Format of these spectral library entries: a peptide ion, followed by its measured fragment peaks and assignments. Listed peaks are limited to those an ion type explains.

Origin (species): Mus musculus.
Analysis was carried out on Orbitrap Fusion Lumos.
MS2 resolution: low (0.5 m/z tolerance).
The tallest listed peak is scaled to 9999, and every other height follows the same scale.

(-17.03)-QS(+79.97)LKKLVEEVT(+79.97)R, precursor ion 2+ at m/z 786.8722
(778.28,9999) "precursor-H2O++", (175.09,8270) "y1",
(860.43,4197) "b7", (455.17,3398) "y3",
(713.20,3289) "y5", (258.17,3179) "y2-H3PO4",
(648.22,2846) "b5", (1118.47,2824) "b9",
(584.21,2769) "y4", (761.43,2621) "b6",
(989.48,2314) "b8", (663.43,2161) "b6-H3PO4",
(158.06,2068) "y1-NH3"
Confidence: firm